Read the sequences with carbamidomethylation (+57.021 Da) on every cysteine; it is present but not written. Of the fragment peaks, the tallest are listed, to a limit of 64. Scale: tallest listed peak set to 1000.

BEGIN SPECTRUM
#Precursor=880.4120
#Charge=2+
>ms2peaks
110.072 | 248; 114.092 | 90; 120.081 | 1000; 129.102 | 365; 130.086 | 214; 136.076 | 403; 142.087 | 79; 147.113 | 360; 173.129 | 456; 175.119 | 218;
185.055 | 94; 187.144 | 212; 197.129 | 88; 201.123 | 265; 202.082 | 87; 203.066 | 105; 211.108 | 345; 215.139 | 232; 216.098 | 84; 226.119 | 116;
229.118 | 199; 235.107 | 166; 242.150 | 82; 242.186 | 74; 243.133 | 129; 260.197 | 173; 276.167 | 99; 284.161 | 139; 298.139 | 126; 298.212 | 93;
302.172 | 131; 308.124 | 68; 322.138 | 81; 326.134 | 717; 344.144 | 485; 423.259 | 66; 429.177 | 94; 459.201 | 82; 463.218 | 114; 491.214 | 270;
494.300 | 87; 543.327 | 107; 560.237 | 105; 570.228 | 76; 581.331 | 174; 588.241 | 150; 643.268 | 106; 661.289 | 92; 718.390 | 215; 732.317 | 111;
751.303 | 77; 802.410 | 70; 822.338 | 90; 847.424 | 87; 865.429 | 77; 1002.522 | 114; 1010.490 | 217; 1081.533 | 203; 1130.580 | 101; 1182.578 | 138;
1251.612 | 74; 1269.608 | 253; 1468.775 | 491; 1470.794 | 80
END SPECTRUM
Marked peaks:
mz,ion
110.072,Imm-H
114.092,a1+
120.081,Imm-F
129.102,y1-H2O+
130.086,y1-NH3+
136.076,Imm-Y
142.087,b1+
147.113,y1+
185.055,int SD-H2O
201.123,a2+
203.066,int SD
211.108,b2-H2O+
229.118,b2+
235.107,int FS
242.186,y2-H2O+
260.197,y2+
322.138,int SAY
326.134,b3-H2O+
344.144,b3+
423.259,y3+
459.201,int HSAY
463.218,a4+
491.214,b4+
494.300,y4+
560.237,b5-H2O+
581.331,y5+
661.289,b6-H2O+
718.390,y6+
732.317,b7-H2O+
847.424,y7+
1010.490,y8+
1081.533,y9+
1182.578,y10+
1251.612,y11-H2O+
1269.608,y11+
Putative peptide: [+27.9949]-LSDFSTAYEHSAYIK
Confidence: high
Close rivals: none close
Modifications: formylation on the N-terminus
Theoretical neutral mass: 1758.8101 Da
Mass error: -0.4 ppm
Intensity explained: 66%
Cleavages seen: 14 of 14
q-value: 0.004
Neutral mass: 1758.809 Da
Order taken from the database: none

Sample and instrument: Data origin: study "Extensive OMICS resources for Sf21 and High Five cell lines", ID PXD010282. Species in the dataset: Spodoptera frugiperda and Trichoplusia ni. Sample details: strain: Sf21; material: cells; extract: tryptic peptides, high pH reversed-phase prefractionated; method: MaxQuant Andromeda peak list, HCD FTMS. Digestion of the proteins employed trypsin. The peak lists were processed by MaxQuant, which moves fragments of known charge to their 1+ m/z.